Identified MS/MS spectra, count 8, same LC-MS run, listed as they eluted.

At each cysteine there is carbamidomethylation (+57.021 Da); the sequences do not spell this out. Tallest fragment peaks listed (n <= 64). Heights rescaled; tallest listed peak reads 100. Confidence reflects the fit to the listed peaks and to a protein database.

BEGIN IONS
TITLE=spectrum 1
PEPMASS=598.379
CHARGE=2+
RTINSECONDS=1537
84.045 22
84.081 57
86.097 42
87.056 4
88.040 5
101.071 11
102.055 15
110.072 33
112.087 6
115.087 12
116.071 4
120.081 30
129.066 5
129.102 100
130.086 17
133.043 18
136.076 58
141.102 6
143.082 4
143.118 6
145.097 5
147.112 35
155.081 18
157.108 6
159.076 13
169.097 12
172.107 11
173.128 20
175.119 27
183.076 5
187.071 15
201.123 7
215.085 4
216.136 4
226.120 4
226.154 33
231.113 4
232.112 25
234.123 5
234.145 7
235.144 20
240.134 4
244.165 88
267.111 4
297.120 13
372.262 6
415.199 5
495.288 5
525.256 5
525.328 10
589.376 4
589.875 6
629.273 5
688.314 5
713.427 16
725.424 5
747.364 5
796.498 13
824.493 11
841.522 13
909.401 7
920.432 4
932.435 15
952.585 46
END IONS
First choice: ASKAAKAPVKPK (confidence 90%)
Interpreted peaks: {"y1+": 147.112, "y2+": 244.165, "y3+": 372.262, "b2+": 159.076, "b8+": 725.424, "b9+": 824.493, "b10+": 952.585, "b11++": 525.328, "y1-H2O+": 129.102, "y1-NH3+": 130.086, "y2-H2O+": 226.154, "a9+": 796.498, "precursor-H2O++": 589.376, "precursor-NH3++": 589.875, "K-NH3 immonium": 84.081}

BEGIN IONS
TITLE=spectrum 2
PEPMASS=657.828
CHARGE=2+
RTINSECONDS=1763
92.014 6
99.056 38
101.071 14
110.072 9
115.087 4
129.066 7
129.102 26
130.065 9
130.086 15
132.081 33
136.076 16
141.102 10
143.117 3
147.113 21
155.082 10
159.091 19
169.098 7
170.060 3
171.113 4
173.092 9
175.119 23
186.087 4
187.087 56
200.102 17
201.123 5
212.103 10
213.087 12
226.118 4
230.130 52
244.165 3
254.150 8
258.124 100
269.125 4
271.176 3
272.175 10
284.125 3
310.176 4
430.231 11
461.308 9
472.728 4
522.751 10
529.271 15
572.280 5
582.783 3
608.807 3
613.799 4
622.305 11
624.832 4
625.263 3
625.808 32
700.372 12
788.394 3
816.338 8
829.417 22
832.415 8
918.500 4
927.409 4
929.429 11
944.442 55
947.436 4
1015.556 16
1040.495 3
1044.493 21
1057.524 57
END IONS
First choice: AWIDENRPGEK (confidence 99%)
Interpreted peaks: {"y1+": 147.113, "y4+": 430.231, "y6+": 700.372, "y7+": 829.417, "y8+": 944.442, "y8++": 472.728, "y9+": 1057.524, "y9++": 529.271, "y10++": 622.305, "b2+": 258.124, "y1-H2O+": 129.102, "y1-NH3+": 130.086, "y8-NH3+": 927.409, "y9-NH3+": 1040.495, "y10-NH3++": 613.799, "a2+": 230.130, "int. PG": 155.082, "int. PGE": 284.125, "W immonium": 159.091}

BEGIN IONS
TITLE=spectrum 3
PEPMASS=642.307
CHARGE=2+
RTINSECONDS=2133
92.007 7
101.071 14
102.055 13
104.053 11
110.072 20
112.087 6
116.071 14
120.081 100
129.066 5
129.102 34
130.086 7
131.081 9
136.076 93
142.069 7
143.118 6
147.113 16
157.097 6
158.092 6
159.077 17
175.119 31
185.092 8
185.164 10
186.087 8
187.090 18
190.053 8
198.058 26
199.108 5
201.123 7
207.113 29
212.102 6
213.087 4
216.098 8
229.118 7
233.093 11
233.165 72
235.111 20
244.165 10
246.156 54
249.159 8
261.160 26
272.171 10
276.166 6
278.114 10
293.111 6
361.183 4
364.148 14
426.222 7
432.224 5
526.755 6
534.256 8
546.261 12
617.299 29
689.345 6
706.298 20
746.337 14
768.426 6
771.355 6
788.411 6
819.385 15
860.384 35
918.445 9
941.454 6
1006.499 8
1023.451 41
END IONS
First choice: FLYNEANADAR (confidence 99%)
Interpreted peaks: {"y1+": 175.119, "y2+": 246.156, "y3+": 361.183, "y4+": 432.224, "y5+": 546.261, "y6+": 617.299, "y7+": 746.337, "y8+": 860.384, "y9+": 1023.451, "b2+": 261.160, "y1-NH3+": 158.092, "a2+": 233.165, "int. AN": 186.087, "int. YN": 278.114, "E immonium": 102.055, "R-NH3 immonium": 112.087, "F immonium": 120.081, "Y immonium": 136.076}

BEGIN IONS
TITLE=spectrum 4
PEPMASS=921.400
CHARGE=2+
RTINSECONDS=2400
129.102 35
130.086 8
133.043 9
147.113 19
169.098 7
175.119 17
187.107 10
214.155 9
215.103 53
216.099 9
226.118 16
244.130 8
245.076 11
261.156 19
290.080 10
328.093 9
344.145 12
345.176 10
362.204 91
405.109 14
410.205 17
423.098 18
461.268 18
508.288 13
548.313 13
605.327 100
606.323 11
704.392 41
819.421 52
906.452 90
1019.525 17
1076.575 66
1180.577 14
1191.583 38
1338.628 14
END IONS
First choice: VDECM[Oxidation]DGLSDVGSVTNK (confidence 99%)
Interpreted peaks: {"y1+": 147.113, "y2+": 261.156, "y3+": 362.204, "y4+": 461.268, "y6+": 605.327, "y7+": 704.392, "y8+": 819.421, "y9+": 906.452, "y10+": 1019.525, "y12+": 1191.583, "y13+": 1338.628, "b2+": 215.103, "b3+": 344.145, "y1-H2O+": 129.102, "y1-NH3+": 130.086, "y2-NH3+": 244.130, "y3-NH3+": 345.176, "a2+": 187.107, "int. TN": 216.099, "int. DE": 245.076, "int. EC": 290.080, "int. DEC": 405.109, "int. CM[Oxidation]D": 423.098, "C(cam) immonium": 133.043}

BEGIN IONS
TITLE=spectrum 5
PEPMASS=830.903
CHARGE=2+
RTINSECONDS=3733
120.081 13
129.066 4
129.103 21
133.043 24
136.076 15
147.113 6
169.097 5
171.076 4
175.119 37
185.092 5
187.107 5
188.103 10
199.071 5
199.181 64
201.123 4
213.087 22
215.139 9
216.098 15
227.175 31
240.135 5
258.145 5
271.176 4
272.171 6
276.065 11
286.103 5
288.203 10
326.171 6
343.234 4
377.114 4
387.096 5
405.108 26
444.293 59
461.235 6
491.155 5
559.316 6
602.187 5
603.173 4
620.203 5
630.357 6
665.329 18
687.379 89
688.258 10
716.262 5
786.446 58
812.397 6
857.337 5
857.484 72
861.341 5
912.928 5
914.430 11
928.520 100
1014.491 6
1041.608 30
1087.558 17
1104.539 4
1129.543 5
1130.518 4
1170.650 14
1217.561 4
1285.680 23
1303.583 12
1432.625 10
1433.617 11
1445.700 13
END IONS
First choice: NTCDELAAVGADGVIR (confidence 99%)
Interpreted peaks: {"y1+": 175.119, "y2+": 288.203, "y4+": 444.293, "y5+": 559.316, "y6+": 630.357, "y7+": 687.379, "y8+": 786.446, "y9+": 857.484, "y10+": 928.520, "y11+": 1041.608, "y12+": 1170.650, "y13+": 1285.680, "y14+": 1445.700, "b2+": 216.098, "b4+": 491.155, "b5+": 620.203, "y2-NH3+": 271.176, "b2-NH3+": 199.071, "b5-H2O+": 602.187, "b5-NH3+": 603.173, "b6-NH3+": 716.262, "a2+": 188.103, "int. GA": 129.066, "int. CD": 276.065, "int. TCD": 377.114, "int. CDE-H2O": 387.096, "int. CDE": 405.108, "C(cam) immonium": 133.043}

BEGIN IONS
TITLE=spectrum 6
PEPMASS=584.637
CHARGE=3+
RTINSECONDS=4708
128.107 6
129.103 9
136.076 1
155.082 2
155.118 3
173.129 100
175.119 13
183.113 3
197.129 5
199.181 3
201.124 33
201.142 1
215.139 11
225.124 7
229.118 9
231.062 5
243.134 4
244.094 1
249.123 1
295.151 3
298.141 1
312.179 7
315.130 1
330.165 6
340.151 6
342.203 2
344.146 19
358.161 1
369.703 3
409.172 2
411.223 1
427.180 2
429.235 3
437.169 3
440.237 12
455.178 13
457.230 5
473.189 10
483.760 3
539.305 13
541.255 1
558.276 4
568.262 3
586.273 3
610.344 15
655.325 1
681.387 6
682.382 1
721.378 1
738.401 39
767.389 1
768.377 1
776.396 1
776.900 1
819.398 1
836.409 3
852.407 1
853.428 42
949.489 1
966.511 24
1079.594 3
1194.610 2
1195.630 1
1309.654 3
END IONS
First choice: TVELDDLLDGAAVQHR (confidence 99%)
Interpreted peaks: {"y1+": 175.119, "y2+": 312.179, "y3+": 440.237, "y4+": 539.305, "y5+": 610.344, "y6+": 681.387, "y7+": 738.401, "y7++": 369.703, "y8+": 853.428, "y9+": 966.511, "y9++": 483.760, "y10+": 1079.594, "y11+": 1194.610, "y12+": 1309.654, "y12++": 655.325, "y14++": 776.396, "b2+": 201.124, "b3+": 330.165, "b5+": 558.276, "y2-NH3+": 295.151, "y7-NH3+": 721.378, "y8-NH3+": 836.409, "y9-NH3+": 949.489, "y14-H2O++": 767.389, "b2-H2O+": 183.113, "b7-H2O+": 768.377, "a2+": 173.129, "int. EL-CO": 215.139, "int. EL-H2O": 225.124, "int. VE": 229.118, "int. DD": 231.062, "int. EL": 243.134, "int. DGA": 244.094, "int. DGAA": 315.130, "int. ELD-H2O": 340.151, "int. VEL": 342.203, "int. LDD": 344.146, "int. ELD": 358.161, "int. VELD": 457.230, "int. ELDD": 473.189, "y14++ M+1": 776.900}

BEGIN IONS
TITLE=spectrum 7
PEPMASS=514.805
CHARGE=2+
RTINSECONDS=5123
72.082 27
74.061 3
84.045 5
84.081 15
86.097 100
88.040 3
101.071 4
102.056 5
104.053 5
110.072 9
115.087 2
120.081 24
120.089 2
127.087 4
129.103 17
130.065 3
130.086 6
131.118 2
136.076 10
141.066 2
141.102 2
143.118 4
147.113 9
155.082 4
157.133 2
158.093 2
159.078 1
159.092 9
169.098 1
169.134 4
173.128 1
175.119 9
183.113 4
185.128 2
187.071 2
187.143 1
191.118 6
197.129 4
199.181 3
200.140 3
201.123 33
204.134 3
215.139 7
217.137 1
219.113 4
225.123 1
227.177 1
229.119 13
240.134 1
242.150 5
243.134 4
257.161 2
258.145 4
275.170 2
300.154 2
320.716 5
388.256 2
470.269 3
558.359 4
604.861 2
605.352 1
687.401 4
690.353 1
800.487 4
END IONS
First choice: DLLEGLLQK (confidence 99%)
Interpreted peaks: {"y1+": 147.113, "y2+": 275.170, "y3+": 388.256, "y5+": 558.359, "y6+": 687.401, "y7+": 800.487, "b2+": 229.119, "y1-H2O+": 129.103, "y1-NH3+": 130.086, "y2-H2O+": 257.161, "y2-NH3+": 258.145, "a1+": 88.040, "a2+": 201.123, "int. EG-CO": 159.078, "int. EG": 187.071, "int. LL-CO": 199.181, "int. LE-CO": 215.139, "int. LE-H2O": 225.123, "int. LL": 227.177, "int. LQ": 242.150, "int. LE": 243.134, "int. LEG": 300.154, "E-H2O immonium": 84.045, "K-NH3 immonium": 84.081, "L/I immonium": 86.097, "Q immonium": 101.071, "E immonium": 102.056}

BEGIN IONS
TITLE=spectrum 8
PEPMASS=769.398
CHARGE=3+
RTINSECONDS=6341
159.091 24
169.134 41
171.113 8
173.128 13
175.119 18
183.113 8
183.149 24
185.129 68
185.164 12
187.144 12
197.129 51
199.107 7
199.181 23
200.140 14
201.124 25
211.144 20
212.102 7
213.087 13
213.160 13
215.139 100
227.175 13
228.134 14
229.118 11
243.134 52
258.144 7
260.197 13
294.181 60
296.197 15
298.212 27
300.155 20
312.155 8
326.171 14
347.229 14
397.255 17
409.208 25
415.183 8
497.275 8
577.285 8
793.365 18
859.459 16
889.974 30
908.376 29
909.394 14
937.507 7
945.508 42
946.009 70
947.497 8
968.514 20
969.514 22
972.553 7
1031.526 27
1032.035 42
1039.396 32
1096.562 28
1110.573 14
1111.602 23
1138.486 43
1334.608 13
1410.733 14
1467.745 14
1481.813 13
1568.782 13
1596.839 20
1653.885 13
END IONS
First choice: LSNNLIFGLPVVMDTDDDSIK (confidence 90%)
Interpreted peaks: {"y2+": 260.197, "y3+": 347.229, "y5+": 577.285, "y7+": 793.365, "y8+": 908.376, "y10+": 1138.486, "y12+": 1334.608, "b2+": 201.124, "b8+": 859.459, "b9+": 972.553, "b2-H2O+": 183.113, "b15-H2O+": 1596.839, "a2+": 173.128}

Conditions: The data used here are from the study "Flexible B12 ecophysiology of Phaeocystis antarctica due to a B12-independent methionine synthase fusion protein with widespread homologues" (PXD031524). Species sampled: Phaeocystis antarctica. Tryptic digests of culture proteins; trap and C18 reverse-phase nano-LC (140 min gradient) on a Q Exactive Orbitrap, data-dependent top-10 MS2, label-free. The proteins were cleaved with trypsin. Note that the instrument was Q Exactive.